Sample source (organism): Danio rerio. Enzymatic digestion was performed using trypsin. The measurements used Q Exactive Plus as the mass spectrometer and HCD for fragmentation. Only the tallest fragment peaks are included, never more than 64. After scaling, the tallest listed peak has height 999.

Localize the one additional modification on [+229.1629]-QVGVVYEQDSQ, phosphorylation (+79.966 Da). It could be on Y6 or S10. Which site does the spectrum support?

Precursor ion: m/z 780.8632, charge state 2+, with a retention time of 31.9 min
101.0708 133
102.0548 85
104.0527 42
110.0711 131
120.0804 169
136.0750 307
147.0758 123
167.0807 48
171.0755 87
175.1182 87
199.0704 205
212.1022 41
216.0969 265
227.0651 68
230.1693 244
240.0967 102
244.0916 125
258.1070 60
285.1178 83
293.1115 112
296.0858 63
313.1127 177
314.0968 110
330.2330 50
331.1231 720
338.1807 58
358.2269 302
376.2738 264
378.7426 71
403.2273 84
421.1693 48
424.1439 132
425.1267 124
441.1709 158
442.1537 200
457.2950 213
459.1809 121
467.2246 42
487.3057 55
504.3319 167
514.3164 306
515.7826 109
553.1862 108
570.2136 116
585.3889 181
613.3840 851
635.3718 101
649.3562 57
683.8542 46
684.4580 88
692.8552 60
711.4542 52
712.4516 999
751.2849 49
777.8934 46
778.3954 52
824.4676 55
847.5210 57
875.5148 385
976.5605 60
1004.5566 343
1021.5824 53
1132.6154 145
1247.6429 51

Agreement with b6 at 875.5148, b7 at 1004.5566 and b8 at 1132.6154 is found for S10 but not for Y6. Position of the modification: S10. Written out: [+229.1629]-QVGVVYEQDS[+79.9663]Q.

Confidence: almost certain, 99%
Matched peaks:
101.0708	imm(Q)
102.0548	imm(E)
136.0750	imm(Y)
147.0758	y1
216.0969	y2-H3PO4
230.1693	whole tag
240.0967	int(EQ-H2O)
244.0916	int(QD)
258.1070	int(EQ)
293.1115	int(YE)
330.2330	a1
331.1231	y3-H3PO4
358.2269	b1
421.1693	int(YEQ)
457.2950	b2
459.1809	y4-H3PO4
514.3164	b3
585.3889	a4
613.3840	b4
684.4580	a5
712.4516	b5
751.2849	y6-H3PO4
847.5210	a6
875.5148	b6
976.5605	a7
1004.5566	b7
1132.6154	b8
1247.6429	b9